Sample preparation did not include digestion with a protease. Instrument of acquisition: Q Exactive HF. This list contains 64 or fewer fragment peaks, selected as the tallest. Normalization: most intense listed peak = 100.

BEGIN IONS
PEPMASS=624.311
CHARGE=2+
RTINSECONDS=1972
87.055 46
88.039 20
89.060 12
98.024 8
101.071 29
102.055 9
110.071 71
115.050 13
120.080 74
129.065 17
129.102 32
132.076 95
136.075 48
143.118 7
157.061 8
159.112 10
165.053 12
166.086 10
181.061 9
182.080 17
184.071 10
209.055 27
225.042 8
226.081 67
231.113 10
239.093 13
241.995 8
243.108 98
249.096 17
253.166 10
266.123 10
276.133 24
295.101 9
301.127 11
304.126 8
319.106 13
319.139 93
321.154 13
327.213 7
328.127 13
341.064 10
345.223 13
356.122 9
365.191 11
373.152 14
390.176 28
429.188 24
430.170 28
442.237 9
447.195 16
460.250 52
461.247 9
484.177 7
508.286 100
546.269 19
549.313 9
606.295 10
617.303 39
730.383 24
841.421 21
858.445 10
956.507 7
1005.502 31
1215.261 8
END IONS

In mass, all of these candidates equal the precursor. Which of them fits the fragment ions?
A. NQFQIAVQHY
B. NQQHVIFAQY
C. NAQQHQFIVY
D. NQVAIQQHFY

NQFQIAVQHY (A). The b and y ion matches total 10 for A, 3 for B, 1 for C and 4 for D.

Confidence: confident
Peak assignments: {"b2": 243.11, "y2": 319.14, "F immonium": 120.08, "H immonium": 110.07, "b2-NH3": 226.08, "internal FQIA": 460.25, "Y immonium": 136.08, "a1": 87.06, "y5": 617.30, "y8": 1005.50, "Q immonium": 101.07, "b3": 390.18, "y3-NH3": 430.17, "internal QF": 276.13, "y3-H2O": 429.19, "y6": 730.38, "y7-NH3": 841.42, "y4": 546.27, "y1": 182.08, "y3": 447.20, "b3-NH3": 373.15, "y2-H2O": 301.13, "internal VQH": 365.19, "y7": 858.45, "internal QH": 266.12, "internal FQIA iso1": 461.25}